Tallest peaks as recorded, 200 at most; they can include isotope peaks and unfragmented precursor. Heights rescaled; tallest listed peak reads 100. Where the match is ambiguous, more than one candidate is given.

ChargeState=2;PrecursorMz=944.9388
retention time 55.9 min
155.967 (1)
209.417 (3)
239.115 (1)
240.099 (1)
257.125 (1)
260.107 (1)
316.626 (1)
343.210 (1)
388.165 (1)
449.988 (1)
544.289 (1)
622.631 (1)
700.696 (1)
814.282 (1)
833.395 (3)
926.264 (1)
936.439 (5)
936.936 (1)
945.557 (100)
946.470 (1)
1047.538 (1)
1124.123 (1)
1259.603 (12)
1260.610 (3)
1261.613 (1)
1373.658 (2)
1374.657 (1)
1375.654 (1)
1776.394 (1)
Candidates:
* QQMQNPDTLSAMSNPRA - secure
Modified residues: none; Chemical formula: C75H125N25O28S2; Precursor error: +3.3 ppm; Bond coverage: 8 of 16; Neutral mass: 1887.863 Da; Order taken from the database: P6-D7, T8-L9, S10-M12, S13-N14, P15-A17
Labelled peaks: 239.115 is b2-H2O, 240.099 is b2-NH3, 257.125 is b2, 260.107 is internal QM, 343.210 is y3, 388.165 is b3, 544.289 is y5, 833.395 is y8, 936.439 is prec-NH3 2+, 936.936 is prec-NH3 2+ isotope, 1047.538 is y10, 1259.603 is y12, 1260.610 is y12 isotope, 1261.613 is y12 2nd isotope, 1373.658 is y13, 1374.657 is y13 isotope

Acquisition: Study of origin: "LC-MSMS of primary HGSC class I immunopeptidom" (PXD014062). Source species: Homo sapiens. Sample conditions: material: ovarian tumor tissue; clinical group: high-grade serous ovarian carcinoma; extract: MHC class I immunoprecipitated peptides (W6/32). Digestion protocol: none (no protease). Analysis was carried out on Q Exactive HF.